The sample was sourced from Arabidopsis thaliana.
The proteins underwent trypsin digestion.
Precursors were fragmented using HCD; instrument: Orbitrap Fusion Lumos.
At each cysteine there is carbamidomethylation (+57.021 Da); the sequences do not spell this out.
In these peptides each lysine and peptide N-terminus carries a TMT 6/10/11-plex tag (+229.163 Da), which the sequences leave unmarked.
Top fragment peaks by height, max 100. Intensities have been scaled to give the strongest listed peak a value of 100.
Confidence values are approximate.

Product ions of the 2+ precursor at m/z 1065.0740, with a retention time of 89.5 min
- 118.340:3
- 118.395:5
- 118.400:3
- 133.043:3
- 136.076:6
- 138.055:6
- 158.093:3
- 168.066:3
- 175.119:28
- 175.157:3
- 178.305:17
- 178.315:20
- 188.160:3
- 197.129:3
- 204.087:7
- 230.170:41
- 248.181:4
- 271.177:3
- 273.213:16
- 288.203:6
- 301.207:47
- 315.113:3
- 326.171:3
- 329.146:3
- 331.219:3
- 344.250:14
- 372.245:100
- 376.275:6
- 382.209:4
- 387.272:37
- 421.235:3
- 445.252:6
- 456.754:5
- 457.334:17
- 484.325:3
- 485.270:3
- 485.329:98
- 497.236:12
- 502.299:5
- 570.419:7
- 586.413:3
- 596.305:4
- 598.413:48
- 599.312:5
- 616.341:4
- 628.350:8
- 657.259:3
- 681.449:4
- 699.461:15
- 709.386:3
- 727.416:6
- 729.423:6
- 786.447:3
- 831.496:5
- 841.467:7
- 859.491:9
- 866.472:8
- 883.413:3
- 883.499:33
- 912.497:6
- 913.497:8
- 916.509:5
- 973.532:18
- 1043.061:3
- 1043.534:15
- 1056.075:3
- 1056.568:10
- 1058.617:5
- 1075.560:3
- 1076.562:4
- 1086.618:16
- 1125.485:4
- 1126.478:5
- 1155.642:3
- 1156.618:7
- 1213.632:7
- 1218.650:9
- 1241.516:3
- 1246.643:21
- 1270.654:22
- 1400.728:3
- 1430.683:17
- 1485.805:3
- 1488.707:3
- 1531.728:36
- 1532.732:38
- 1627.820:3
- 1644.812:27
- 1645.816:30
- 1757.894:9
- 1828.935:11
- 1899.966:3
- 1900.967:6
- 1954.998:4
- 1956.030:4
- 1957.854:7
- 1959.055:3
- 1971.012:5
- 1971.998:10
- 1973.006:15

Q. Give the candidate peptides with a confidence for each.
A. AAIITCGGLCPGLNDVIR
Conf.: very strong, 99%

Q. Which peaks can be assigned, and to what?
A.
b2: 372.245
b3: 485.329
b4: 598.413
b1: 301.207
whole tag: 230.170
y14 iso1: 1532.732
y3: 387.272
y14: 1531.728
y8: 883.499
y15 iso1: 1645.816
y1: 175.119
y15: 1644.812
y12: 1270.654
b10: 1246.643
b8: 973.532
y13: 1430.683
a3: 457.334
a1: 273.213
b9: 1086.618
y9: 1043.534
b5: 699.461
a2: 344.250
internal PGLND: 497.236
y17: 1828.935
p-NH3++: 1056.568
y16: 1757.894
a10: 1218.650
b6: 859.491
y8-NH3: 866.472
y11: 1213.632
y10: 1156.618
a4: 570.419
y6: 729.423
y2: 288.203
b7: 916.509
y5-NH3: 599.312
a9: 1058.617
y4: 502.299
a6: 831.496
internal PGLNDV: 596.305
internal PGLN: 382.209
b5-H2O: 681.449
y5: 616.341
y4-NH3: 485.270
b12: 1400.728
immonium C(cam): 133.043
internal CPG: 315.113
y2-NH3: 271.177
p-H2O++: 1056.075
y1-NH3: 158.093
internal NDV: 329.146
y7: 786.447